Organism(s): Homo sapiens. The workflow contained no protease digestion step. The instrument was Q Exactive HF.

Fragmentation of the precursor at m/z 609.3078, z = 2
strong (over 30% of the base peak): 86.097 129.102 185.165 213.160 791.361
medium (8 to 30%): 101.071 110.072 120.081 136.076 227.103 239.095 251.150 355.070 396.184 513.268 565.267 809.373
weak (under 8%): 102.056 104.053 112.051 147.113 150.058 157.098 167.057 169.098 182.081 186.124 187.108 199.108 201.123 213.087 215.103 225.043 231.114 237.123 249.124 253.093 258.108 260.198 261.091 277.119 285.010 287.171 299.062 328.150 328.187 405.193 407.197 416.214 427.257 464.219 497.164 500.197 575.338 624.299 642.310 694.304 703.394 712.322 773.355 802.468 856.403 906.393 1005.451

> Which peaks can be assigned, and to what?
150.058 (y1), 407.197 (y3), 464.219 (y4), 565.267 (y5), 694.304 (y6), 791.361 (y7), 396.184 (y7++), 906.393 (y8), 1005.451 (y9), 213.160 (b2), 427.257 (b4), 261.091 (y2-H2O), 773.355 (y7-H2O), 185.165 (a2), 186.124 (GK internal), 187.108 (VD-CO internal), 199.108 (PE-CO internal), 213.087 (DP internal), 215.103 (VD internal), 227.103 (PE internal), 287.171 (TGK internal), 328.150 (PET internal), 328.187 (IVD internal), 416.214 (ETGK internal), 513.268 (PETGK internal), 642.310 (PETGKE internal), 86.097 (L/I immonium), 102.056 (E immonium), 104.053 (M immonium)

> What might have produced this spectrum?
VIVDPETGKEM (very high, 99%)